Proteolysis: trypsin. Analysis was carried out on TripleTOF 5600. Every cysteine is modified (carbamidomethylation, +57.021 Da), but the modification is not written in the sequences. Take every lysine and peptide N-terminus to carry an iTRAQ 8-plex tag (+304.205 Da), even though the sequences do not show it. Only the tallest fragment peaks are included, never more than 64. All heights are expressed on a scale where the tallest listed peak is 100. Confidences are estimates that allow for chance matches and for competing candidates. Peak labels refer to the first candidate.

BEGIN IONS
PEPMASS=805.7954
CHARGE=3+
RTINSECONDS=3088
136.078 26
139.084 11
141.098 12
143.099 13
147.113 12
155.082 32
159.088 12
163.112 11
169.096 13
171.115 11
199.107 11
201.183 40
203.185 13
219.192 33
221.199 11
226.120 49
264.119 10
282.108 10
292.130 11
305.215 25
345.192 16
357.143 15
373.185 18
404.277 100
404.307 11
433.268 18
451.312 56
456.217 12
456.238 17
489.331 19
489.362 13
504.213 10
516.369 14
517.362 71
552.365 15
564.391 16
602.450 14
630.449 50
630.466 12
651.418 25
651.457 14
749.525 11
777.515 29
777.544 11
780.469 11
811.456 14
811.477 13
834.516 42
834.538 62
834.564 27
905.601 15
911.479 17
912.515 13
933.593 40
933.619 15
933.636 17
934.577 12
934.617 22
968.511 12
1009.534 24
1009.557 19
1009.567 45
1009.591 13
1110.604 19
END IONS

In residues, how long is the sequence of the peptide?
A total of 17 residues.

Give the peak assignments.
ion	m/z
y1	451.31
y4	811.46
y5	912.52
y6	1009.57
y7	1110.60
b1	404.28
b2	517.36
b3	630.45
b4	777.52
b5	834.54
b6	933.62
a2	489.36
a3	602.45
a4	749.53
internal PGAF	373.19

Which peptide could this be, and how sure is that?
  VIIFGVPGAFTPTCSLK - 0.99

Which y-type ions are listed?
y1, y4, y5, y6 and y7.

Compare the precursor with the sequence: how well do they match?
Calc. m/z 805.8025, error -8.8 ppm.

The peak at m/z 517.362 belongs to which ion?
The identity of the m/z 517.362 peak is b2: the first 2 residues (VI), charge 1+.

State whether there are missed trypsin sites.
None.